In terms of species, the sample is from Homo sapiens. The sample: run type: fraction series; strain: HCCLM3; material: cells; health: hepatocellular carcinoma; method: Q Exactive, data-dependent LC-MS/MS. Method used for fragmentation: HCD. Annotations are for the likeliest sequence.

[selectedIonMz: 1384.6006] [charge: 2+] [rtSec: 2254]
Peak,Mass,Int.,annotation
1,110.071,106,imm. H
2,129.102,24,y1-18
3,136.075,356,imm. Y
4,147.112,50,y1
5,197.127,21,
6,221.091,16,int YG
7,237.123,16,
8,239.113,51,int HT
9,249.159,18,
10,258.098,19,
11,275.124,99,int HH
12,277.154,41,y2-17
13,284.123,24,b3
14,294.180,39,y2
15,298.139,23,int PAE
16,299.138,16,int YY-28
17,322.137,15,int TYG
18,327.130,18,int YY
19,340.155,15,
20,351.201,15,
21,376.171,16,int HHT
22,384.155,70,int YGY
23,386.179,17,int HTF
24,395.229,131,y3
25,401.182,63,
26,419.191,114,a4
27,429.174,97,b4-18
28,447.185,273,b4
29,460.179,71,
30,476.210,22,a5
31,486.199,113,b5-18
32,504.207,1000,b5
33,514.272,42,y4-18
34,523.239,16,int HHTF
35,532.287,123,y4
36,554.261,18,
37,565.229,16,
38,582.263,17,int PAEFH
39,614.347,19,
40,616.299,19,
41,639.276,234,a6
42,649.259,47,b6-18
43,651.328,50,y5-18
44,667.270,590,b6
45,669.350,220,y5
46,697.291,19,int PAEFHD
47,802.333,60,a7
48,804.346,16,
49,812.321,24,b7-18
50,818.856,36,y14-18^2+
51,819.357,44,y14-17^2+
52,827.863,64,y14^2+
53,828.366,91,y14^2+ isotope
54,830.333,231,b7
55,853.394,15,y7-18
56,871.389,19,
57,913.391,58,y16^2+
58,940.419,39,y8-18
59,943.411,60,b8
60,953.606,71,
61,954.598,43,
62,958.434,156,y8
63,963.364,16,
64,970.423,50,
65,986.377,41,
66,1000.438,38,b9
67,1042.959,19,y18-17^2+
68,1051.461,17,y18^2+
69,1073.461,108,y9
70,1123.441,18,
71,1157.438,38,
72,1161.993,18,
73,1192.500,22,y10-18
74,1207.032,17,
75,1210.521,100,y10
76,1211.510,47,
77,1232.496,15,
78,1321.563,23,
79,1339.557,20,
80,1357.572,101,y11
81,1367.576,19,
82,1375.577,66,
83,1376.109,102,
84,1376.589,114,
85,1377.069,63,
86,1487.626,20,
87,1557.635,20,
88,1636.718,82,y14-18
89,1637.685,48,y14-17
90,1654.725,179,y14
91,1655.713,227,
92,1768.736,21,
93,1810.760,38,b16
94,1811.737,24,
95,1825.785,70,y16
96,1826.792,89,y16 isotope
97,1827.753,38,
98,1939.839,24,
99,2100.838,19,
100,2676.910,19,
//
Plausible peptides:
* [Gln->pyro-Glu]-QATYGYYLGNPAEFHDSSDHHTFK, 0.99
PTMs: cyclisation to pyroglutamate on the N-terminus; Theoretical neutral mass: 2767.1939 Da; Share of listed intensity explained: 79%; Bonds covered: 17 of 23; Measured neutral mass: 2767.187 Da; Residues the ladder does not order: Q1-T3, P11-E13, S17-D19